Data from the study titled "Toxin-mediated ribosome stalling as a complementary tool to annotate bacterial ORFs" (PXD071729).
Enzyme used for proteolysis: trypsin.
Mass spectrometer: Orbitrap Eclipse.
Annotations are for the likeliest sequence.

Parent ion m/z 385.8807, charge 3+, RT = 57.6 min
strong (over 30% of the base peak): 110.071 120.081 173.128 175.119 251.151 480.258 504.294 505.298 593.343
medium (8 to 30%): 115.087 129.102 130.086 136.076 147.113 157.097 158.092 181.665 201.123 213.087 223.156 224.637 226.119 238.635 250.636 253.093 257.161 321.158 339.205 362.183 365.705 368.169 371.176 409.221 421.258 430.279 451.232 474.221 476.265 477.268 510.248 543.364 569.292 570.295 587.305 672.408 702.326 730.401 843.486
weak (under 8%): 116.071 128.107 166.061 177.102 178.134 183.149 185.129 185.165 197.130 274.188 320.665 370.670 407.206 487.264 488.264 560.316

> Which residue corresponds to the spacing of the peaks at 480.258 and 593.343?
The gap amounts to 113.085; the matching residue is leucine or isoleucine (L/I) at residue mass 113.084.

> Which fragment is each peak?
imm(H) at 110.071; imm(Y) at 136.076; a2+ at 157.097; y1-NH3+ at 158.092; y1+ at 175.119; y2-NH3+ at 321.158; internal-PQL at 339.205; y6++ at 365.705; y3+ at 409.221; internal-PQLH at 476.265; y4+ at 480.258; y5+ at 593.343; y6+ at 730.401; y7+ at 843.486

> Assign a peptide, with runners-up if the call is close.
* SPQLHLAAYR | almost certain, 99%

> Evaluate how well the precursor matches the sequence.
Taking 385.8805 as the calculated m/z, the error equals +0.5 ppm.

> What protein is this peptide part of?
Probable shikimate 5-dehydrogenase AroE (5-dehydroshikimate reductase) (aroE, I6Y120), residues 20 to 29.

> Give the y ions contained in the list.
y1, y3, y4, y5, y6 and y7.

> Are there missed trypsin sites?
It has none.